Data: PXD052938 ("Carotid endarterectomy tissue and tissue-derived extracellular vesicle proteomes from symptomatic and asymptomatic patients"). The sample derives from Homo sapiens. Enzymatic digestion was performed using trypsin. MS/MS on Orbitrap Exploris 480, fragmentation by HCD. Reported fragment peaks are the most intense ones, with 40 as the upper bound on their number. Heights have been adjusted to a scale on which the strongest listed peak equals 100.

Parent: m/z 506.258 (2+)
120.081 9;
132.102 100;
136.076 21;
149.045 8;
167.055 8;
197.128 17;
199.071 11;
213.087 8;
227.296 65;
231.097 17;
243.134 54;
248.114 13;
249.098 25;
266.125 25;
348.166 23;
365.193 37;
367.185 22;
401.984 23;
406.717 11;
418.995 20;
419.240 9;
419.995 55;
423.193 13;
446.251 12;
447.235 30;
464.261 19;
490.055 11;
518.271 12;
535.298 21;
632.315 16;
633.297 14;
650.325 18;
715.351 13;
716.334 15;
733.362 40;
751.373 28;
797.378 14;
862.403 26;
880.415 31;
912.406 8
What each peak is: 132.10 y1; 266.13 b2; 365.19 b3; 464.26 b4; 535.30 b5; 650.33 b6; 751.37 b7; 880.42 b8; 243.13 y2-H2O; 248.11 b2-H2O; 249.10 b2-NH3; 348.17 b3-NH3; 446.25 b4-H2O; 447.24 b4-NH3; 518.27 b5-NH3; 632.32 b6-H2O; 633.30 b6-NH3; 733.36 b7-H2O; 367.19 b7-H2O++; 862.40 b8-H2O; 213.09 int TE-H2O; 231.10 int TE
Sequences that fit: {"QHVVADTEL": "99%"}
Mods: none; Monoisotopic mass: 1010.5033 Da; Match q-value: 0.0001; From protein: Hematopoietic progenitor cell antigen CD34 (CD34, P28906); Position in protein: 377-385; Neutral mass: 1010.501 Da; Residues the ladder does not order: Q1-H2